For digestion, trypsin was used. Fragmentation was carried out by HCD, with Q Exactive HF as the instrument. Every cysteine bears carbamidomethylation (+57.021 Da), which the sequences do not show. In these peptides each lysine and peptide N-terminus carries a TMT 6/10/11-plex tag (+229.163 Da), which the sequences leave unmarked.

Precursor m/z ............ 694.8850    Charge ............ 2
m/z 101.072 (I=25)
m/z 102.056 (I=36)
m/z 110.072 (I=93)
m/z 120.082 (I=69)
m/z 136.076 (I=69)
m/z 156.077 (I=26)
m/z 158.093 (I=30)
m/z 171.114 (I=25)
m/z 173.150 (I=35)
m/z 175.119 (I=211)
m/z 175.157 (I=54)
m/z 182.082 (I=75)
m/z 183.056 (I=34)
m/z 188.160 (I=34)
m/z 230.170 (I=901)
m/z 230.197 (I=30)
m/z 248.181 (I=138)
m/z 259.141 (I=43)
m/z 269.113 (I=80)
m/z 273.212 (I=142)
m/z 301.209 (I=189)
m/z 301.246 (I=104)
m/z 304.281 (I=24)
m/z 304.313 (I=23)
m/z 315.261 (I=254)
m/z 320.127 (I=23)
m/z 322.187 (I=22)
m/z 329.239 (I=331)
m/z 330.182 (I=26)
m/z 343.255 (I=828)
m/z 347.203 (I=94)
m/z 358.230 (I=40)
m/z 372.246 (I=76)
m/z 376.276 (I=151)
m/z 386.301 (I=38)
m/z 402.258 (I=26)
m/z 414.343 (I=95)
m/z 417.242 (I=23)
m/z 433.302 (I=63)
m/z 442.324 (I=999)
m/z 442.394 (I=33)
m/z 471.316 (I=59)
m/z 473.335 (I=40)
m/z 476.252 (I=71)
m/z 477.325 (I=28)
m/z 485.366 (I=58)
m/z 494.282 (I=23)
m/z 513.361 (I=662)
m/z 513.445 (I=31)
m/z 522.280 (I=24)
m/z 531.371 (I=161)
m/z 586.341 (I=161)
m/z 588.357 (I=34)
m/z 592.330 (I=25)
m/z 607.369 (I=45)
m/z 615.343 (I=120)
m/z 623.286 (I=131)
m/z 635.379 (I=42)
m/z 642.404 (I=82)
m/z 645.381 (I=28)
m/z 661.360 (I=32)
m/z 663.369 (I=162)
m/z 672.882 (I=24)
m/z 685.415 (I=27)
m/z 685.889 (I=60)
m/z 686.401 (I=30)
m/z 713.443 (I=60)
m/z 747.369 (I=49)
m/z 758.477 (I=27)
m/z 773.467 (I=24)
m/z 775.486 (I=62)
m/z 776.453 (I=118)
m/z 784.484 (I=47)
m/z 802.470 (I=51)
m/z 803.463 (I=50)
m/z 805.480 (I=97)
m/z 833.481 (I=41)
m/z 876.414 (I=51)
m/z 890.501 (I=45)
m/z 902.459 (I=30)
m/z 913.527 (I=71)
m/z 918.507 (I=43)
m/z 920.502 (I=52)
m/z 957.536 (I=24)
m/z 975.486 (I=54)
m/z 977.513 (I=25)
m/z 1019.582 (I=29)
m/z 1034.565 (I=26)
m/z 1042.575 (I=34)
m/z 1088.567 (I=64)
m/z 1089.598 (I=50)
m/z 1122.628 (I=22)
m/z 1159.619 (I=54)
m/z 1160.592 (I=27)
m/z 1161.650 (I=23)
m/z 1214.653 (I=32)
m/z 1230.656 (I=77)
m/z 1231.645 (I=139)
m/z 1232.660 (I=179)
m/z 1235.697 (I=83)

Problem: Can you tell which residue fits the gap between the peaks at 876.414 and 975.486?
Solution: The interval measures 99.072 and matches valine (V), residue mass 99.068.

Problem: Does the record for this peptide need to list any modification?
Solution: No modification to report.

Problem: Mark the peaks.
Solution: Imm-E = 102.056; y1-NH3 = 158.093; y1 = 175.119; intact tag = 230.170; y2-NH3 = 259.141; a1 = 273.212; b1 = 301.209; y3-NH3 = 330.182; y3 = 347.203; a2 = 386.301; y4 = 476.252; a3 = 485.366; b3 = 513.361; b4 = 642.404; precursor-H2O²⁺ = 685.889; b5 = 713.443; y7 = 747.369; b6 = 784.484; y8 = 876.414; b7 = 913.527; y9 = 975.486; b8 = 1042.575; y10 = 1088.567; b10 = 1214.653

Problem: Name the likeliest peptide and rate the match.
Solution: ALVEAAEEATR
Confidence in the match: very high

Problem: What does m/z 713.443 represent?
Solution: m/z 713.443 is due to b5, that is, the first 5 residues (ALVEA), charge 1+.

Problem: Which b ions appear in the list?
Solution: b1, b3, b4, b5, b6, b7, b8 and b10.

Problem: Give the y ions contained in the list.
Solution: y1, y3, y4, y7, y8, y9 and y10.